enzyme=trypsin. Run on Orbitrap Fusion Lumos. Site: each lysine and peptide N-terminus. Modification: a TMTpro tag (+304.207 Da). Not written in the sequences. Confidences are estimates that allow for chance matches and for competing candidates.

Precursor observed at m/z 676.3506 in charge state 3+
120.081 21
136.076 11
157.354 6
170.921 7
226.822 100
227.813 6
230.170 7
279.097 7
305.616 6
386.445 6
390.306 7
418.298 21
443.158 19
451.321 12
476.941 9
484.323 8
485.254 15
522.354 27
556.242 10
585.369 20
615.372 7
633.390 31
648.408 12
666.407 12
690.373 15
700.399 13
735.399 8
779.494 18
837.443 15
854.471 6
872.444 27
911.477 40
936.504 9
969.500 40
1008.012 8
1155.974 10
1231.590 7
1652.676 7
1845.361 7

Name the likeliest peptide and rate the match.
LSQYDFPGDDTPIVR
Certainty: confident
Other candidates: -

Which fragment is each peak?
immonium F at 120.081, immonium Y at 136.076, YD internal at 279.097, a(1) at 390.306, b(1) at 418.298, y(4) at 484.323, y(9)++ at 485.254, y(5) at 585.369, b(3)-H2O at 615.372, b(3) at 633.390, y(6) at 700.399, y(8) at 872.444, b(5) at 911.477, y(9) at 969.500, y(11) at 1231.590

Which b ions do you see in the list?
b1, b3 and b5.